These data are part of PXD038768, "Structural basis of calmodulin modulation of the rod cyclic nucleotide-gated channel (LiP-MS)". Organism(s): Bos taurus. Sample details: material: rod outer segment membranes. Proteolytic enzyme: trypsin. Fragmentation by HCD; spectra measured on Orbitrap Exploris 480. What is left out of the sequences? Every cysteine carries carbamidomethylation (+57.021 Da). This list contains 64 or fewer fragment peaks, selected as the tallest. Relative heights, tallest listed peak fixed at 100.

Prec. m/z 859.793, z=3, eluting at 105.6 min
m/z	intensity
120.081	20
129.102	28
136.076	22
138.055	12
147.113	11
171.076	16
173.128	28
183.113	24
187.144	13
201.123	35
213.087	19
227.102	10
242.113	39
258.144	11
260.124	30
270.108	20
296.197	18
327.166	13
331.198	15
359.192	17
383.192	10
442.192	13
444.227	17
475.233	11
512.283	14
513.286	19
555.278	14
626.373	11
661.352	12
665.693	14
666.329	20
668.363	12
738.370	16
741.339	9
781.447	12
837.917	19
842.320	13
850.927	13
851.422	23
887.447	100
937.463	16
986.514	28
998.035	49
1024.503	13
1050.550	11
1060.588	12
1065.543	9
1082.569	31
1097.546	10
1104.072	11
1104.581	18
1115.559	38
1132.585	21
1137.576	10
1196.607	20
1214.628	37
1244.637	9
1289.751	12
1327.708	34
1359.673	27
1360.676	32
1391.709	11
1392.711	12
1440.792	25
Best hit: VTLGPDPSEQILLVEVPEKQEEK
Est. probability: 99%
Mods: none
Chemical formula: C114H189N27O40
Monoisotopic mass: 2576.3585 Da
Intensity explained: 55%
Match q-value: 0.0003
Order not shown by the fragments: V1-T2, P5-D6, P7-I11, P17-E18, K19-E22
Fragment matches:
129.102	y1-H2O
147.113	y1
173.128	a2
183.113	b2-H2O
201.123	b2
213.087	internal PD
227.102	internal PE
258.144	y2-H2O
270.108	internal GPD
296.197	b3-H2O
383.192	internal LGPD
442.192	internal PSEQ
444.227	y7^2
555.278	internal PSEQI
661.352	y5
668.363	internal PSEQIL
741.339	internal PEKQEE
887.447	y7
986.514	y8
998.035	y17^2
1097.546	y9-H2O
1104.072	y19^2
1104.581	y19^2 iso1
1115.559	y9
1132.585	y20^2
1137.576	b11
1196.607	y10-H2O
1214.628	y10
1327.708	y11
1440.792	y12